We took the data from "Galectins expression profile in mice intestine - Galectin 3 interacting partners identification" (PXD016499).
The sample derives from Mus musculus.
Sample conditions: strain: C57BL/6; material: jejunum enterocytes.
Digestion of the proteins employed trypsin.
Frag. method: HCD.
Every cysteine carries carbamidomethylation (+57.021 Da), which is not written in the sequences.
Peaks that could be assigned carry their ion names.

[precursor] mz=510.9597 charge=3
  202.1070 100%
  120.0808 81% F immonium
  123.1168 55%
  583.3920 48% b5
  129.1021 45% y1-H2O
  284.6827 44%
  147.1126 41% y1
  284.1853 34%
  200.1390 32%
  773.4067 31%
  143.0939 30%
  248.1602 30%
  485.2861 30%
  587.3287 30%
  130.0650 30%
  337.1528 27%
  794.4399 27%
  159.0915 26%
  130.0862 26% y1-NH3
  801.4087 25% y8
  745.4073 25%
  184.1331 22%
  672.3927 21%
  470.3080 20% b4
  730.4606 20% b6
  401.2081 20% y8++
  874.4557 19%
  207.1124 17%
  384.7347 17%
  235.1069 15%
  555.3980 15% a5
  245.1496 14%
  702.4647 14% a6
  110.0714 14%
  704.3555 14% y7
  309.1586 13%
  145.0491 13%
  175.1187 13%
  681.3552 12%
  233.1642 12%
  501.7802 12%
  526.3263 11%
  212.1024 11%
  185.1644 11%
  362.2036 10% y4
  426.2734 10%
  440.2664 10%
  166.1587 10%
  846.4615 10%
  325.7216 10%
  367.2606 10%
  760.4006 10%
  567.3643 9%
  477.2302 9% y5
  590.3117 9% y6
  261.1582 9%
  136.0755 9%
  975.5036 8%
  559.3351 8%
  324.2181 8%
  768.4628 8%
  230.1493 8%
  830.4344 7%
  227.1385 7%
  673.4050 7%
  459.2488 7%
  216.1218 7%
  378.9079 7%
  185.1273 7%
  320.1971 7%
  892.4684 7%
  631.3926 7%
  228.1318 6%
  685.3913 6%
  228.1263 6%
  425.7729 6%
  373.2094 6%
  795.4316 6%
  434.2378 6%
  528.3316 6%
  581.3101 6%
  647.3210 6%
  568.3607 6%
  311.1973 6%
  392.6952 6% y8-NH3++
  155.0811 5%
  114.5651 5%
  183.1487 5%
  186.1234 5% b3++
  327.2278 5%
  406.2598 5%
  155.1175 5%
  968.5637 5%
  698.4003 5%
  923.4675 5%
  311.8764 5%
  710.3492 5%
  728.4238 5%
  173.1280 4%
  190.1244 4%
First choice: RTLVLFPNIDAGSK
Confidence: 99%
Alternative assignments: -
Modifications: none
Formula: C69H115N19O20
Calculated monoisotopic mass: 1529.8566 Da
Explained intensity: 26%
From protein: Bifunctional UDP-N-acetylglucosamine 2-epimerase/N-acetylmannosamine kinase (Gne, Q91WG8)
Organism: Mus musculus
Residues the ladder does not order: R1-L3, A11-S13